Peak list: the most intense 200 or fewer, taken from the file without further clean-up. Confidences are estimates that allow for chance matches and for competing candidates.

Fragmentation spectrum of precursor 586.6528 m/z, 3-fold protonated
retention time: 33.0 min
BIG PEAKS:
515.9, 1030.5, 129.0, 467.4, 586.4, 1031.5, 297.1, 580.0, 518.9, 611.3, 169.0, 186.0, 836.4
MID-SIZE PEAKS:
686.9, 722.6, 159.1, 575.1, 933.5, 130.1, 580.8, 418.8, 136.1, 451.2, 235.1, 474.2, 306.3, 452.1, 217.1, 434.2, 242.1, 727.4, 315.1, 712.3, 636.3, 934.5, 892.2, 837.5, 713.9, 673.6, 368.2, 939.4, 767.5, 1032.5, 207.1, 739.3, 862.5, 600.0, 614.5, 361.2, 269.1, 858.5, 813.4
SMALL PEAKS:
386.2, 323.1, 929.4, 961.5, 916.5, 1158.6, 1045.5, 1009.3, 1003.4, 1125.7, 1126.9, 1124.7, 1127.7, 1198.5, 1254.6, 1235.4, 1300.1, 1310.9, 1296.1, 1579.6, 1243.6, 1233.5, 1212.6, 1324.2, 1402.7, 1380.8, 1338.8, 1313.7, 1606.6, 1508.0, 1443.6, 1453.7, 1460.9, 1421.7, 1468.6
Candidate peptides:
  EGQATLKPPPQHLWR (99%)
Mods: none
Calculated monoisotopic mass: 1756.9373 Da
Precursor error: -0.4 ppm
Matched intensity: 57%
Bond coverage: 11 of 14
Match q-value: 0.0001
Organism: Mus musculus
Peaks accounted for: 361.2 y2+; 474.2 y3+; 611.3 y4+; 306.3 y4++; 739.3 y5+; 836.4 y6+; 418.8 y6++; 933.5 y7+; 467.4 y7++; 1030.5 y8+; 515.9 y8++; 1158.6 y9+; 580.0 y9++; 636.3 y10++; 686.9 y11++; 722.6 y12++; 315.1 b3+; 386.2 b4+; 916.5 y7-NH3+; 169.0 b2-H2O+; 297.1 b3-H2O+; 368.2 b4-H2O+; 159.1 immonium W; 837.5 y6+ isotope; 934.5 y7+ isotope; 1031.5 y8+ isotope

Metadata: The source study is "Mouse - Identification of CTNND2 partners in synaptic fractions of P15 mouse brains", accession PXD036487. In terms of species, the sample is from Mus musculus. Conditions of this sample: strain: Swiss; material: brain synaptic membrane fraction; time: postnatal day 15. Protein digestion was performed with trypsin. Fragmentation was carried out by HCD, with Orbitrap Fusion as the instrument. The fragment scans are low resolution (about ±0.5 m/z).